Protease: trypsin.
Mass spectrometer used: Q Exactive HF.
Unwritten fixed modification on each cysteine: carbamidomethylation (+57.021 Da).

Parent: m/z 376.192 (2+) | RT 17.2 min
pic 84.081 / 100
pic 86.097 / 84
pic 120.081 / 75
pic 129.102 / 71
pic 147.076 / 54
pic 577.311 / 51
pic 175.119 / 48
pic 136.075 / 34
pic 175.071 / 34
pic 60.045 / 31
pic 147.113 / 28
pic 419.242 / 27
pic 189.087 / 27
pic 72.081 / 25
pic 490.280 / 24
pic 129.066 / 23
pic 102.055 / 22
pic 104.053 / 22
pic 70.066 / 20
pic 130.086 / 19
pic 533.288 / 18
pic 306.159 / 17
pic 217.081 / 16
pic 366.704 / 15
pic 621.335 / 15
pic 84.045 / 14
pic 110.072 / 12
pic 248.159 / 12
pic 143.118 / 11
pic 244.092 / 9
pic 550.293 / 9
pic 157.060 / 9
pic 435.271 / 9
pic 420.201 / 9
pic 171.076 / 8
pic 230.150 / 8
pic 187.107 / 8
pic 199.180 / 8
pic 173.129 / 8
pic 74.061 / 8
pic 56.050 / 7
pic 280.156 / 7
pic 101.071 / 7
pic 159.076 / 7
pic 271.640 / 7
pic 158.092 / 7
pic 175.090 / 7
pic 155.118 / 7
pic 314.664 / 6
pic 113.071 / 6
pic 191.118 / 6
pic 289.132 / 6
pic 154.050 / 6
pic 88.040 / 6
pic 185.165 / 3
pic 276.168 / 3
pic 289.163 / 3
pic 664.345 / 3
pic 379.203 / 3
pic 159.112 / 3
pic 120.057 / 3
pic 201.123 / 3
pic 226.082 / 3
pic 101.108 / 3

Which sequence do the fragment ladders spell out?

The neutral mass calculated from the precursor m/z 376.192 and charge 2+ is 750.369 Da.

The y series goes from the C-terminus, and its starting value is water plus a proton (19.018):
y1 175.119: +156.101 = R
y2 306.159: +131.040 = M
y3 419.242: +113.083 = L/I
y4 490.280: +71.038 = A
y5 577.311: +87.031 = S
y6 664.345: +87.034 = S
Last y -> MH+ (whole peptide): 87.03 = S

The matched peptide is SSSALMR, calculated mass 750.369 Da. Note that the steps do not separate L from I.

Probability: 99%
Fragment ions:
175.119  y1
306.159  y2
419.242  y3
490.280  y4
577.311  y5
289.163  y5(2+)
664.345  y6
175.071  b2
158.092  y1-NH3
289.132  y2-NH3
280.156  y5-H2O(2+)
157.060  b2-H2O
244.092  b3-H2O
60.045  a1
147.076  a2
86.097  immonium L/I
104.053  immonium M